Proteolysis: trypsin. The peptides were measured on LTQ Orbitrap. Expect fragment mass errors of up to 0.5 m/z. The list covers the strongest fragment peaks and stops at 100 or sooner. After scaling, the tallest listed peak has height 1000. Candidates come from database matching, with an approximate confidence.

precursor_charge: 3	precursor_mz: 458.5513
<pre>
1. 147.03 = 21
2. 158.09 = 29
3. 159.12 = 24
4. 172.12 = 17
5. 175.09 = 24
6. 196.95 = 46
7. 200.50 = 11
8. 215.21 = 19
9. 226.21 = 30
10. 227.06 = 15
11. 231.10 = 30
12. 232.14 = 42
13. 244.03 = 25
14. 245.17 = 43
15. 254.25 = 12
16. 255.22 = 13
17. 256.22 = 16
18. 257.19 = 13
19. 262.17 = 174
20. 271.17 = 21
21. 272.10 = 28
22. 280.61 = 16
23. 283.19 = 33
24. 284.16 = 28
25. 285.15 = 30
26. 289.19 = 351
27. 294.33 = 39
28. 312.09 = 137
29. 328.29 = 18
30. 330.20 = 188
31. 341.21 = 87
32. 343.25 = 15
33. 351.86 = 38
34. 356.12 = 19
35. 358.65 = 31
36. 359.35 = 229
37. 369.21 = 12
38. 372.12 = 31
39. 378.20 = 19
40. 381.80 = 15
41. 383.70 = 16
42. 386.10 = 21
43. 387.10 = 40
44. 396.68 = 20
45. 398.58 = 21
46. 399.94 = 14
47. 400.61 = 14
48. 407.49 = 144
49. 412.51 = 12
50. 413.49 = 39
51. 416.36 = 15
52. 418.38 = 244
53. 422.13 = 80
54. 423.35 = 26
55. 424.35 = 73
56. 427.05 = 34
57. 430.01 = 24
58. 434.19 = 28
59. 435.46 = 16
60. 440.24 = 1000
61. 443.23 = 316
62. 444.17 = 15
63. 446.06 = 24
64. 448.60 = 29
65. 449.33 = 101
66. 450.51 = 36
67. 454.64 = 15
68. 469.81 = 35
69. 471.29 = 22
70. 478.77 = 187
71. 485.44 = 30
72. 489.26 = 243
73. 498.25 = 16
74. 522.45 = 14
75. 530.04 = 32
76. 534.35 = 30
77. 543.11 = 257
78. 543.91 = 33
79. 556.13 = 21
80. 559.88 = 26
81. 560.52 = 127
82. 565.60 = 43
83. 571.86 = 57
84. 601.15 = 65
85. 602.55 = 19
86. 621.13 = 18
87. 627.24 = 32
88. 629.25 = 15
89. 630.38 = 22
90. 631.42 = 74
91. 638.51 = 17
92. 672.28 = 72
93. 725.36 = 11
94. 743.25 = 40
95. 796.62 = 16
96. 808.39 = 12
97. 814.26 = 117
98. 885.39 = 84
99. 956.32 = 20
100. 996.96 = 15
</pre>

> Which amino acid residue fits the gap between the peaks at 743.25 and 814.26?
The gap is 71.01, which matches alanine (A), residue mass 71.04.

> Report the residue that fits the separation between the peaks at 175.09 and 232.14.
The peaks are 57.05 apart, matching glycine (G) with residue mass 57.02.

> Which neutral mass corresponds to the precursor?
Evaluating 3 × (m/z − 1.00728) gives 1372.632 Da.

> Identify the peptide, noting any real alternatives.
GVGGDSGAAAAAAEGGR
Match confidence: 0.99

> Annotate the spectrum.
175.09 y1
232.14 y2
289.19 y3
351.86 y8^2
386.10 b5
407.49 b11^2
418.38 y4
443.23 b12^2
471.29 y5-H2O
478.77 b13^2
489.26 y5
560.52 y6
631.42 y7
672.28 b9
743.25 b10
814.26 b11
885.39 b12